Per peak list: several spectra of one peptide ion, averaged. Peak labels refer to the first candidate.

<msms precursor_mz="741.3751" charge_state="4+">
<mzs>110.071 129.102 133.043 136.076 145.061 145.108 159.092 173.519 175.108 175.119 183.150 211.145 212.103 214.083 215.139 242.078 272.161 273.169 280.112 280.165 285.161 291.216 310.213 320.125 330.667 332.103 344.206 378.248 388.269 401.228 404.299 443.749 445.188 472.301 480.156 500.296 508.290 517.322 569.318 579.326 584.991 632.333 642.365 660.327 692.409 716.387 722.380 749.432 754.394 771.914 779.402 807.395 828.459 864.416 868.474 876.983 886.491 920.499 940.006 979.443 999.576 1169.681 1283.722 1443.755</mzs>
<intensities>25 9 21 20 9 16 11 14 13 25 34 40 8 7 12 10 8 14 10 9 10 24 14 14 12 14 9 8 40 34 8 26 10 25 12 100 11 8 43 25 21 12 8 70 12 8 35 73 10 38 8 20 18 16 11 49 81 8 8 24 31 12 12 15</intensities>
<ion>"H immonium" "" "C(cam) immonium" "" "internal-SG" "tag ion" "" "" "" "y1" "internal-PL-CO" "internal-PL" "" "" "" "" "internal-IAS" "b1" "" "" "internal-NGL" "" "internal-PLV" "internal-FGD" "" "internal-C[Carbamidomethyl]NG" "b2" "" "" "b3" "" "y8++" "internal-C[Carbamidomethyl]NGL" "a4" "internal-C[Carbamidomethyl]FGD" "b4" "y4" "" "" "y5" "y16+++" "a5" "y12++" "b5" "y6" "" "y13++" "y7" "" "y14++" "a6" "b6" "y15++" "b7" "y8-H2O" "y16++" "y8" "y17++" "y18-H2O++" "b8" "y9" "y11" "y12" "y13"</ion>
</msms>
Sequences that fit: {"[iTRAQ4plex]-QAGVC[Carbamidomethyl]FGDSGSPLVC[Carbamidomethyl]NGLIHGIASFVR": "high"}
PTMs: an iTRAQ 4-plex tag on the N-terminus, carbamidomethylation on C5 and carbamidomethylation on C15 | Bond coverage: 22 of 26

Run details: Sample from Plasmodium falciparum. The fragments were produced by HCD.